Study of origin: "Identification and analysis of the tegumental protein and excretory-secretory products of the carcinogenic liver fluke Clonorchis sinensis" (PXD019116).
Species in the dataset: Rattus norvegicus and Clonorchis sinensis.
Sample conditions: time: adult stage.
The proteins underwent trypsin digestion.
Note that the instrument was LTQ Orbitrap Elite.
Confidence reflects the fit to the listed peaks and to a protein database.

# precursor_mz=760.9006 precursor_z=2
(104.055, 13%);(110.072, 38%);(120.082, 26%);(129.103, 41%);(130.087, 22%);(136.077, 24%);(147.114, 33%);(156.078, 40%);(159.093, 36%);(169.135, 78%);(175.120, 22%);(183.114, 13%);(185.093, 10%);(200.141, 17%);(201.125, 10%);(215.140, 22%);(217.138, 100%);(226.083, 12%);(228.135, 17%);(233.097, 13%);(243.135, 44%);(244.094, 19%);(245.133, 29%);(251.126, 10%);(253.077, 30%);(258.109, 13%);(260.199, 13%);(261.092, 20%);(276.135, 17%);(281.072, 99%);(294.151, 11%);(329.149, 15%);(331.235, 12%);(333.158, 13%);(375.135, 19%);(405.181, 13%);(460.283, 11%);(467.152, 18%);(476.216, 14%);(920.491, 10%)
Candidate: IMENINAFQEAIK, 0.99
Modifications: none | Calculated monoisotopic mass: 1519.7705 Da | Precursor error: +10.6 ppm | Intensity explained: 38% | Protein match: Myophilin (CSKR_111833, A0A8T1M634) | Protein positions: 83-95 | Neutral mass: 1519.787 Da
Fragment annotation:
217.14,a2+
129.10,y1-H2O+
147.11,y1+
245.13,b2+
120.08,imm. F
130.09,y1-NH3+
375.14,int MEN
329.15,int QEA
476.22,int AFQE
104.06,imm. M
333.16,int NAF
260.20,y2+
405.18,int FQE
331.24,y3+
460.28,y4+
920.49,y8+